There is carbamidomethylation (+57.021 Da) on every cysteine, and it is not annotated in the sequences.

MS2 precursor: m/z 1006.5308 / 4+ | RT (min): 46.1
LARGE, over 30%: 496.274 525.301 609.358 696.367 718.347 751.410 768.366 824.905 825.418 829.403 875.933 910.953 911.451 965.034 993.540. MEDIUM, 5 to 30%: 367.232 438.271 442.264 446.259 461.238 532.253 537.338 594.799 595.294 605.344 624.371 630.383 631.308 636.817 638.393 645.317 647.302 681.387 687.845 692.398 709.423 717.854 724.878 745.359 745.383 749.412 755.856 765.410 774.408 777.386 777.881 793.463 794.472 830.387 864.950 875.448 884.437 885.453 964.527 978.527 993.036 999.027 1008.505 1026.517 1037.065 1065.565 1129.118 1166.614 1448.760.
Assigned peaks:
- 442.264: b5
- 461.238: int(PVYT)
- 537.338: int(PALVVG)
- 687.845: y13-NH3^2+
- 696.367: y13^2+
- 724.878: y14^2+
- 751.410: y7
- 765.410: y15-H2O^2+
- 774.408: y15^2+
- 829.403: b9
- 964.527: y19^2+
- 978.527: y9
- 993.036: y20^2+
- 1008.505: b11-NH3
- 1065.565: y10
- 1166.614: y11
- 1448.760: y14
Top candidate: VTLGAGNTDPVYTYTLTALSGPALVVGPQTSNLFTGLSAR - 0.90
Elemental formula: C180H288N46O58
Calculated monoisotopic mass: 4022.1001 Da
Bond coverage: 11 of 39
Precursor neutral mass: 4022.094 Da
Residues whose order the peaks leave open: V1-A5, G6-D9, P10-S20, P22-V25, P28-Q29, N32-L33, F34-R40

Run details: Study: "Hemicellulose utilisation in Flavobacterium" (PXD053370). The sample material stems from Flavobacterium sp. F52. The sample: strain: DSM2064 (UW101); material: whole cells; medium: minimal A medium with xyloglucan. Protease used: trypsin. MS instrument: Orbitrap Fusion.